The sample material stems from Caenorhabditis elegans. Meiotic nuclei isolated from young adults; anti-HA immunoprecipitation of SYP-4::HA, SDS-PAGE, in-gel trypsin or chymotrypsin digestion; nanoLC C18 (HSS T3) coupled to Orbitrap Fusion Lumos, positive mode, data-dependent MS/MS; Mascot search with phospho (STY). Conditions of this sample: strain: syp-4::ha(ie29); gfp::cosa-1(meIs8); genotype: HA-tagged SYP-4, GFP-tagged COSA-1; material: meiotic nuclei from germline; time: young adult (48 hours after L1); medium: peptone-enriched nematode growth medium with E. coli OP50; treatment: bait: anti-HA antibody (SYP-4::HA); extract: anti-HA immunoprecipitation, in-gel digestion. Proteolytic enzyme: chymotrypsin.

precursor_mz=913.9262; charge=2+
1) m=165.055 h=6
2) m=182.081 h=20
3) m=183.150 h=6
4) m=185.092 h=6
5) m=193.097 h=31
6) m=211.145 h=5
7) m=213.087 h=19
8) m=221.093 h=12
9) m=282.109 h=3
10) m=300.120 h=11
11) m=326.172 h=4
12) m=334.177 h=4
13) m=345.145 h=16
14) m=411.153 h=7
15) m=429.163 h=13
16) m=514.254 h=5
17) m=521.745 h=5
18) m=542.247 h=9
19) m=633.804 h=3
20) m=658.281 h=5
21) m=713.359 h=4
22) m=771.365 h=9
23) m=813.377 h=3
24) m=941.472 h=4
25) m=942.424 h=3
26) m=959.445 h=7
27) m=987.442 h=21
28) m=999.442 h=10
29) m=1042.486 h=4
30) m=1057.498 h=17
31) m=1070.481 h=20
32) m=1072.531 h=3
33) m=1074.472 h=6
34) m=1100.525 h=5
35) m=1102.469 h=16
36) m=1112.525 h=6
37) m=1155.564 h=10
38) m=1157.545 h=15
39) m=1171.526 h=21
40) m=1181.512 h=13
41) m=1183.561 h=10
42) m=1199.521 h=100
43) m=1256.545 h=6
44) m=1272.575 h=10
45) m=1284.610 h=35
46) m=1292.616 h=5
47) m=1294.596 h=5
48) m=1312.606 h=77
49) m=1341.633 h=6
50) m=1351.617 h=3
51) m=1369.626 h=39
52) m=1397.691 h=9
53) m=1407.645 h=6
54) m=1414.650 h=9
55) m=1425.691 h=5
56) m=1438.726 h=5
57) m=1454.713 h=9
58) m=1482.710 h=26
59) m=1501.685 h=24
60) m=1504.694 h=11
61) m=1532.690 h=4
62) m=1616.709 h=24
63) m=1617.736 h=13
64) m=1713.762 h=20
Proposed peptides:
1) IPDSEIDREGAEIGYY - confident
Mods: none
Elemental formula: C80H119N19O30
Calculated mass: 1825.8370 Da
Bond coverage: 12 of 15
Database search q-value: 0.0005
Protein: Innexin (inx-13, O44887)
Marked peaks: 182.081 = y(1), 183.150 = a(2), 211.145 = b(2), 282.109 = PDS-H2O internal, 300.120 = PDS internal, 326.172 = b(3), 334.177 = IGY internal, 345.145 = y(2), 429.163 = PDSE internal, 514.254 = a(5), 542.247 = b(5), 1057.498 = y(9), 1112.525 = b(10), 1155.564 = a(11), 1183.561 = b(11), 1284.610 = a(12), 1294.596 = b(12)-H2O, 1312.606 = b(12), 1397.691 = a(13), 1414.650 = y(12), 1425.691 = b(13), 1454.713 = a(14), 1482.710 = b(14), 1501.685 = y(13), 1616.709 = y(14), 1713.762 = y(15)